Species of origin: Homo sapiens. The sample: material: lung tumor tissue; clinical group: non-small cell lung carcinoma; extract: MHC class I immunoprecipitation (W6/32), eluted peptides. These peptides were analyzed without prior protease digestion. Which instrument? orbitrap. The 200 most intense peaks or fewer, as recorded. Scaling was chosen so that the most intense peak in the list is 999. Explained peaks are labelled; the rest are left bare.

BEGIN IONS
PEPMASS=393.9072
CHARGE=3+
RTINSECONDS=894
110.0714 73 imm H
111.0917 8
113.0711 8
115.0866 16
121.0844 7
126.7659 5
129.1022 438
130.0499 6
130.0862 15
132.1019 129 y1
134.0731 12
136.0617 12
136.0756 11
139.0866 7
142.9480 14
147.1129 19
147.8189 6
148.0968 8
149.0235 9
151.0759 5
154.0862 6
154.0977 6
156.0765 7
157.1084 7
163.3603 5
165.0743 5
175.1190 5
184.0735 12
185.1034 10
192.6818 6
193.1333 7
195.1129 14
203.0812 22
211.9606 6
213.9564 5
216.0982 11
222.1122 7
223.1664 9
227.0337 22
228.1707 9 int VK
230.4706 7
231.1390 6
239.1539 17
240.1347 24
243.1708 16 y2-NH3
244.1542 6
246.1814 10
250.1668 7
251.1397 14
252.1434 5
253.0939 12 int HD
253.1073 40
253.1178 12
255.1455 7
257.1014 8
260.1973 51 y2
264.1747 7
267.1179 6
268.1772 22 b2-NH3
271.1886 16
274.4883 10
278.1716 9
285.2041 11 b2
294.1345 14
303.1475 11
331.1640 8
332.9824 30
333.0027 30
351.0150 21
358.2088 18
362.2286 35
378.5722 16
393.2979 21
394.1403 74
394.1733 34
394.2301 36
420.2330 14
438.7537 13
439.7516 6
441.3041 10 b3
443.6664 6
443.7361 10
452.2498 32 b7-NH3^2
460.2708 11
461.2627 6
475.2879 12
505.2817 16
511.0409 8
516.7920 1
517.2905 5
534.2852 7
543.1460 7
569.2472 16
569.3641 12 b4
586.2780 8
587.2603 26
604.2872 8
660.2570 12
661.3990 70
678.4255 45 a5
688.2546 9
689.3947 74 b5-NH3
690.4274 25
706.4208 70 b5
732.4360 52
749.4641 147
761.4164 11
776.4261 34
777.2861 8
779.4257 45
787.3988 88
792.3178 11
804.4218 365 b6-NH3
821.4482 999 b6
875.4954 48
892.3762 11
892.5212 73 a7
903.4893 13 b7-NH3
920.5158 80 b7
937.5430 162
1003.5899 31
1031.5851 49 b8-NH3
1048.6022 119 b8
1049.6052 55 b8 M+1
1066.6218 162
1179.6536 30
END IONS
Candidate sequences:
- KRRQHDVKL (0.99)
Modified residues: none
Monoisotopic mass: 1178.6996 Da
Error: +0.1 ppm
Bond coverage: 7 of 8
Species: Homo sapiens
Precursor neutral mass: 1178.700 Da
Residues the ladder does not order: K1-R2